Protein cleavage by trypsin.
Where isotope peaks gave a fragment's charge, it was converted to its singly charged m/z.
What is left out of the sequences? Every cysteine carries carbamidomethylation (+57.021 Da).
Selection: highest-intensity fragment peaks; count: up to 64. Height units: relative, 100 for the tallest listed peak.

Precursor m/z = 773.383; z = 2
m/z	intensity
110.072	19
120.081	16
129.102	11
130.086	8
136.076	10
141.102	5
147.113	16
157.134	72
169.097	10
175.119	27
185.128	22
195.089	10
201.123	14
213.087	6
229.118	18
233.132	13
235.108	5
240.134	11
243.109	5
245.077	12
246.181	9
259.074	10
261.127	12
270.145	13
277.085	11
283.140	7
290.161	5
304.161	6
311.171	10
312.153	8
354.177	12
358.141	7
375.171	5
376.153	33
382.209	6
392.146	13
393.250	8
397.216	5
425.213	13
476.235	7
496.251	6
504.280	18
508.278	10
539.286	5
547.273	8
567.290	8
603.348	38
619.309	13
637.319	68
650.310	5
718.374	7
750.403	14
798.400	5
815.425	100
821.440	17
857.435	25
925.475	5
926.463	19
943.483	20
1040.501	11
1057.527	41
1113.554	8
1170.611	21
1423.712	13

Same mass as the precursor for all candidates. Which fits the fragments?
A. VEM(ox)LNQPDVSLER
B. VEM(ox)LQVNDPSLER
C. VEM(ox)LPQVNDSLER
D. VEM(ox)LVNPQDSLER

VEM(ox)LNQPDVSLER, listed as A.

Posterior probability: 99%
Peak identities: 175.119 -> y1, 304.161 -> y2, 504.280 -> y4, 603.348 -> y5, 718.374 -> y6, 815.425 -> y7, 943.483 -> y8, 1057.527 -> y9, 1170.611 -> y10, 229.118 -> b2, 376.153 -> b3, 798.400 -> y7-NH3, 925.475 -> y8-H2O, 926.463 -> y8-NH3, 1040.501 -> y9-NH3, 312.153 -> b3-CH4SO, 358.141 -> b3-H2O, 539.286 -> b5-CH4SO, 201.123 -> a2, 375.171 -> internal M(ox)LN